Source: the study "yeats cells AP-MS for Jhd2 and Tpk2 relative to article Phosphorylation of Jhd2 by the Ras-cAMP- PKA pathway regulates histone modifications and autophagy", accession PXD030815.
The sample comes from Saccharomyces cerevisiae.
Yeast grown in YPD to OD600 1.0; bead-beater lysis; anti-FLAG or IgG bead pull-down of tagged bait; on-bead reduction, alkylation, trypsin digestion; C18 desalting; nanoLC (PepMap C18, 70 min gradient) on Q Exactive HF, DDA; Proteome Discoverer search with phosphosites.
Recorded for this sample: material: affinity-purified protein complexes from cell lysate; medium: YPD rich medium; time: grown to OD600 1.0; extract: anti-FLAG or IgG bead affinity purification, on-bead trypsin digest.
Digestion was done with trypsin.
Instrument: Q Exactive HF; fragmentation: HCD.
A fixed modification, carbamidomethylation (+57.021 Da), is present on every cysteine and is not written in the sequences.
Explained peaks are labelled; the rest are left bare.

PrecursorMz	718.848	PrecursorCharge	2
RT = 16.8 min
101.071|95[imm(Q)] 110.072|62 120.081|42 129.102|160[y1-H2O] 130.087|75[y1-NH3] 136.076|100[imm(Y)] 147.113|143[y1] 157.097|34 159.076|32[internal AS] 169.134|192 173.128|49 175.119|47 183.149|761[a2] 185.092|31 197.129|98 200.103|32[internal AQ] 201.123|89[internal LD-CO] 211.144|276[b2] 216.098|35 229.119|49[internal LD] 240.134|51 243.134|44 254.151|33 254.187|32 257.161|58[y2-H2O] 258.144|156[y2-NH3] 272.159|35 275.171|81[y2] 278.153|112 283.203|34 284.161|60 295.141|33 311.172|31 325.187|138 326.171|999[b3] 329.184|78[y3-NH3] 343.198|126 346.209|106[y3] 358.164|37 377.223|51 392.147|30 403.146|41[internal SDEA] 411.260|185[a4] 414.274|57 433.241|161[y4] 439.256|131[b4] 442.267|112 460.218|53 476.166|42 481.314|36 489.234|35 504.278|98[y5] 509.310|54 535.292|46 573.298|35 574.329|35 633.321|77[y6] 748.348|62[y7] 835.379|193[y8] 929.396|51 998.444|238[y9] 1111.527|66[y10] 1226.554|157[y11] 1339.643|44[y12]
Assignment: PLDIYSDEASAQK
Match confidence: 99%
Lower-ranked matches: none close
Modified residues: none | Calculated monoisotopic mass: 1435.6831 Da | Matched intensity: 70% | Bonds covered: 12 of 12 | From protein: Small ribosomal subunit protein uS5 (RPS2, P25443) | Position in protein: 239-251 | Taxon: Saccharomyces cerevisiae | Peptide ends: one end was not made by the enzyme | Residues the ladder does not order: none